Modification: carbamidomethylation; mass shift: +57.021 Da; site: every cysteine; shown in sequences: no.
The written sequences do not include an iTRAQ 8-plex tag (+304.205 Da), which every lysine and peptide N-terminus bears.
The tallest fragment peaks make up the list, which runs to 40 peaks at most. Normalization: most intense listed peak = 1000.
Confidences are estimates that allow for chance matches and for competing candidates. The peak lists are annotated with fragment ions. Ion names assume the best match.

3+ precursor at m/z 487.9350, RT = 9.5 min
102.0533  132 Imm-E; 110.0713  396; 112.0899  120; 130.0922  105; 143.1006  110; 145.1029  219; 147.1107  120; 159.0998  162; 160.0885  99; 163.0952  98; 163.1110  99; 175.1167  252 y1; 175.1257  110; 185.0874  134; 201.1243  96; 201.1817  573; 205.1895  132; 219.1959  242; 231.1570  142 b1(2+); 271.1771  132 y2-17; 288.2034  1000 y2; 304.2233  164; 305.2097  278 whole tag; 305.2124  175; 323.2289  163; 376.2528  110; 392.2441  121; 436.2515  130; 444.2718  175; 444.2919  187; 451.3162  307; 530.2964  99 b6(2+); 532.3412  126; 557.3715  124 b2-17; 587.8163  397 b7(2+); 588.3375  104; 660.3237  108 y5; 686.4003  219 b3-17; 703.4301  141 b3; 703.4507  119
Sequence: RIEVQEDLR
Chance of being right: 99%
Other candidates: none
Modifications: only the fixed ones
Elemental formula: C55[13C]7H108N19[15N]O20
Calculated monoisotopic mass: 1460.8254 Da
Precursor error: -28.8 ppm
Share of listed intensity explained: 39%
Cleavages seen: 6 of 8
Organism: Arachis hypogaea
Neutral mass: 1460.783 Da
Stretches of unproven order: I2-E3, Q5-E6

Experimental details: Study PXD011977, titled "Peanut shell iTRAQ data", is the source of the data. Organism(s): Arachis hypogaea. The sample: run type: fraction series; material: shell; extract: high-pH reversed-phase peptide fraction; itraq channels: mixed treatment conditions. The protease used was trypsin. The instrument in this experiment was TripleTOF 5600.